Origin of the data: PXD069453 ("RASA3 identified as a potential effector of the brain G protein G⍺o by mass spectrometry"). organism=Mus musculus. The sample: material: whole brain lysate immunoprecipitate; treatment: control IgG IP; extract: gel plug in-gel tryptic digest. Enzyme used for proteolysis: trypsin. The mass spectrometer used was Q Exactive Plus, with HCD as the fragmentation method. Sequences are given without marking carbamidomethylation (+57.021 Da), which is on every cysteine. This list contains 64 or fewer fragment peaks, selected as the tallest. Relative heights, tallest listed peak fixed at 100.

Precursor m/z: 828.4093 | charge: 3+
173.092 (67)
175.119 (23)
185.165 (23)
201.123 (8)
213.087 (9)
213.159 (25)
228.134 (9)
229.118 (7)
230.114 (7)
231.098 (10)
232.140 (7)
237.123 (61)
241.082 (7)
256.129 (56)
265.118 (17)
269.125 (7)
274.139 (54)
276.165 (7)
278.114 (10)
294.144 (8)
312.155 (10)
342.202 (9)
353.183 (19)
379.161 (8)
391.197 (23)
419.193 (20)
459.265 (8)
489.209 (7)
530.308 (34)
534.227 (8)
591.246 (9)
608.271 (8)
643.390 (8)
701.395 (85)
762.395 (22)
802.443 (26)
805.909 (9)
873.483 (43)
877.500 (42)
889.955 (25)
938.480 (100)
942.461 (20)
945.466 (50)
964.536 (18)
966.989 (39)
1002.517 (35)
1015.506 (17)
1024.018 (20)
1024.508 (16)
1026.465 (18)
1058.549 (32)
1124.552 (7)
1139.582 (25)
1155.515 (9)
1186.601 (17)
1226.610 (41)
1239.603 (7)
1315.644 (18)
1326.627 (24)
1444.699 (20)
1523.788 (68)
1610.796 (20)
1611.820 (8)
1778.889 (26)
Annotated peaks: 175.119 -> y1, 276.165 -> y2, 701.395 -> y6, 802.443 -> y7, 873.483 -> y8, 1002.517 -> y9, 1139.582 -> y10, 1226.610 -> y11, 1523.788 -> y14, 762.395 -> y14++, 1610.796 -> y15, 805.909 -> y15++, 1778.889 -> y17, 889.955 -> y17++, 938.480 -> y18++, 966.989 -> y19++, 1024.018 -> y20++, 173.092 -> b2, 274.139 -> b3, 608.271 -> b6, 237.123 -> y4-H2O++, 1015.506 -> y20-NH3++, 256.129 -> b3-H2O, 419.193 -> b4-H2O, 534.227 -> b5-NH3, 591.246 -> b6-NH3, 1239.603 -> b13-H2O, 1326.627 -> b14-H2O, 201.123 -> int. SL, 230.114 -> int. QT, 265.118 -> int. TY, 269.125 -> int. NGP, 278.114 -> int. YN, 353.183 -> int. PPAS, 379.161 -> int. TYN
Rank 1: TATYNGPPASPSLSHEATPLSQTR
Probability correct: 99%
Modified residues: none
Theoretical neutral mass: 2482.2088 Da
Share of listed intensity explained: 68%
Bond coverage: 16 of 23
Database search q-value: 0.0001
From protein: MAP/microtubule affinity-regulating kinase 3 (Mark3, Q03141)
Position in protein: 574-597
Organism: Mus musculus
Observed mass: 2482.206 Da
Order not shown by the fragments: T1-A2, P8-A9, P11-L13, P19-Q22